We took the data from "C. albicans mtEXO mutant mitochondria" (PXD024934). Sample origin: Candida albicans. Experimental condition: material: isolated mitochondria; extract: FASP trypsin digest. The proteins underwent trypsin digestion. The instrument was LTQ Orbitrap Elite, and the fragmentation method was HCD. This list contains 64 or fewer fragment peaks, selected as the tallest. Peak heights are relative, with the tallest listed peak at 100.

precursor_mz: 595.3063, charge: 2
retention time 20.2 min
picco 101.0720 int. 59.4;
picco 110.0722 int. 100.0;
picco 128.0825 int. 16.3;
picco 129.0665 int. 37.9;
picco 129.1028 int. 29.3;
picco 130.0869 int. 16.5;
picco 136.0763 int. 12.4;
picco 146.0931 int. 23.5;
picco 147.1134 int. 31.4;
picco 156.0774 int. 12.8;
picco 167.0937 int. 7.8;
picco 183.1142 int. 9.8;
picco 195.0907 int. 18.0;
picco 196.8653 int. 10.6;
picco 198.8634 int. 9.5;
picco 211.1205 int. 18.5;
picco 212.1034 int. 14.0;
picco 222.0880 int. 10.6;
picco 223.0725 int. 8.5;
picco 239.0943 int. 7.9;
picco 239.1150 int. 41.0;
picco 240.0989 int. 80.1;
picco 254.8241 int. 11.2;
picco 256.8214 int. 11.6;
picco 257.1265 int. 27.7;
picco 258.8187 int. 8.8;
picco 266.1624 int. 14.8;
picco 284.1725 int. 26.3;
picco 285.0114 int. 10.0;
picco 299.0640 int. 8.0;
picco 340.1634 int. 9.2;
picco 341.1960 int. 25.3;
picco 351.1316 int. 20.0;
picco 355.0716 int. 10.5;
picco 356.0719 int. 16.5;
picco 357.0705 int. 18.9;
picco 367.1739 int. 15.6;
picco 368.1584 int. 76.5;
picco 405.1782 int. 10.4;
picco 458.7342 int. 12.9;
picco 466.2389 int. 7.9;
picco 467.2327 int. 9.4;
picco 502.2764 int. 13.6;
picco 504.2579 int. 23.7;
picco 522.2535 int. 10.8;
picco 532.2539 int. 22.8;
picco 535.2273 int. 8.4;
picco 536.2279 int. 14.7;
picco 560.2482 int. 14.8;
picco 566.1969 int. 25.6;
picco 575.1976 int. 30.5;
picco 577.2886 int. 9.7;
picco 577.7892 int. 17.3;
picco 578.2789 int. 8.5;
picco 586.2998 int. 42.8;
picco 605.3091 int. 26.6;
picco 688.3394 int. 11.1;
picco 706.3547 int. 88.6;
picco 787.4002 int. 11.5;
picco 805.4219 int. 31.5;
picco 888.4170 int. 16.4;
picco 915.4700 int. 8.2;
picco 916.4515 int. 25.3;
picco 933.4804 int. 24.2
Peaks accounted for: 147.1134: y1 +K, 284.1725: y2 +H, 341.1960: y3 +G, 504.2579: y4 +Y, 605.3091: y5 +T, 706.3547: y6 +T, 805.4219: y7 +V, 933.4804: y8 +Q, 257.1265: b2 +QQ, 522.2535: b9^2, 129.1028: y1-H2O, 130.0869: y1-NH3, 266.1624: y2-H2O, 688.3394: y6-H2O, 915.4700: y8-H2O, 916.4515: y8-NH3, 458.7342: y8-NH3^2, 239.1150: b2-H2O, 240.0989: b2-NH3, 367.1739: b3-H2O, 368.1584: b3-NH3, 466.2389: b4-H2O, 467.2327: b4-NH3, 888.4170: b8-H2O, 101.0720: a1, 586.2998: precursor-H2O^2, 110.0722: imm H, 136.0763: imm Y
Rank 1: QQQVTTYGHK
Estimated probability: 99%
Mods: none
Precursor mass error: +7.8 ppm
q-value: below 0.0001
Species: Candida albicans
Observed mass: 1188.598 Da
Order taken from the database: none